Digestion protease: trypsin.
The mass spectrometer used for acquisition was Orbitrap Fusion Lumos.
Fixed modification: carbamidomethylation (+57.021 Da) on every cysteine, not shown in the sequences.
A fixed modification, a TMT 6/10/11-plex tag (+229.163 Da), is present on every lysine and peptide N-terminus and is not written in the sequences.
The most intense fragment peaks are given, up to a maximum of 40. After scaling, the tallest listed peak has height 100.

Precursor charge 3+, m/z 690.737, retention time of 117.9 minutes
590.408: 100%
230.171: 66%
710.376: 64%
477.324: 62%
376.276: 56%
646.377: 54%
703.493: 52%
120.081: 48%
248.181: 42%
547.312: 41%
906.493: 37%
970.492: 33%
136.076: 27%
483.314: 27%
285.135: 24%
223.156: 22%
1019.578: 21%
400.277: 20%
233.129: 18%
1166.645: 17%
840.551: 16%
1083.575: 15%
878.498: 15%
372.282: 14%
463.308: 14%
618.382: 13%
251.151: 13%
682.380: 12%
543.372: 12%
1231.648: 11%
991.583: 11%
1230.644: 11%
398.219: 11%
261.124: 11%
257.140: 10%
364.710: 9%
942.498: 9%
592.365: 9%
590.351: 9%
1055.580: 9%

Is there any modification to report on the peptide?
Yes, it has oxidation on M3.

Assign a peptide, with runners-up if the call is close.
  GLM[Oxidation]YPYIFHILTK, 99%

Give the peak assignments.
immonium F 120.081; immonium Y 136.076; int HI-CO 223.156; tag ion 230.171; int YP-CO 233.129; int HI 251.151; int FH-CO 257.140; int YP 261.124; int FH 285.135; a2 372.282; y1 376.276; int IFH 398.219; b2 400.277; y2 477.324; b3-CH4SO 483.314; b3 547.312; y3 590.408; b4-CH4SO 646.377; a4 682.380; y4 703.493; b4 710.376; y5 840.551; b6-CH4SO 906.493; a6 942.498; b6 970.492; b7-CH4SO 1019.578; a7 1055.580; b7 1083.575; b8-CH4SO 1166.645; b8 1230.644; b8 M+1 1231.648

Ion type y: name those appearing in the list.
y1, y2, y3, y4 and y5.

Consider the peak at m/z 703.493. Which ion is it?
mz=703.493; ion=y4; description=the last 4 residues (ILTK), charge 1+